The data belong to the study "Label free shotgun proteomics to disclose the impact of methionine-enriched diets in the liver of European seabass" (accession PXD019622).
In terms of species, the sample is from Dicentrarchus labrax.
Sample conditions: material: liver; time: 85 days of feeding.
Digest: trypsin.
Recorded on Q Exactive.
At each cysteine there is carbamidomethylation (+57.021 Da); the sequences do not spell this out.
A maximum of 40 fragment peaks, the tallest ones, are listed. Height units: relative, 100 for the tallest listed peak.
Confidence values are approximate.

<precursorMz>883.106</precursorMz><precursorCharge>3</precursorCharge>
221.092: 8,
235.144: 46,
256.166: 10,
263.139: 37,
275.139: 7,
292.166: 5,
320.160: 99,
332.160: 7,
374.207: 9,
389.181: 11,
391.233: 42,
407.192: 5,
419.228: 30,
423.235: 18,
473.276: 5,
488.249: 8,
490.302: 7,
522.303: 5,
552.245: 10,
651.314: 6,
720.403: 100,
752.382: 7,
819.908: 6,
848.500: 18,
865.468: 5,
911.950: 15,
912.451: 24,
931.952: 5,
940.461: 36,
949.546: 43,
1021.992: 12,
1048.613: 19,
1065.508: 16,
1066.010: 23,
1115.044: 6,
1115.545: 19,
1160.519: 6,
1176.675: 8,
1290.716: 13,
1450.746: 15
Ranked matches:
  VYGVVSYGPSGMCNQVTKPTVFTR, secure
PTMs: only the fixed ones | Theoretical neutral mass: 2646.2934 Da | Intensity explained: 86% | Bonds covered: 17 of 23 | Order taken from the database: V1-Y2, P9-S10, G11-M12, P19-T20, F22-R24
Fragment annotation:
221.092: 8 int. YG,
235.144: 46 a2,
256.166: 10 int. GVV,
263.139: 37 b2,
275.139: 7 ?,
292.166: 5 a3,
320.160: 99 b3,
332.160: 7 ?,
374.207: 9 ?,
389.181: 11 ?,
391.233: 42 a4,
407.192: 5 int. VSYG,
419.228: 30 b4,
423.235: 18 y3,
473.276: 5 ?,
488.249: 8 ?,
490.302: 7 ?,
522.303: 5 y4,
552.245: 10 ?,
651.314: 6 ?,
720.403: 100 y6,
752.382: 7 ?,
819.908: 6 y14 2+,
848.500: 18 y7,
865.468: 5 ?,
911.950: 15 y16 2+,
912.451: 24 y16 2+ 13C,
931.952: 5 y17-NH3 2+,
940.461: 36 y17 2+,
949.546: 43 y8,
1021.992: 12 y18 2+,
1048.613: 19 y9,
1065.508: 16 y19 2+,
1066.010: 23 y19 2+ 13C,
1115.044: 6 y20 2+,
1115.545: 19 ?,
1160.519: 6 ?,
1176.675: 8 y10,
1290.716: 13 y11,
1450.746: 15 y12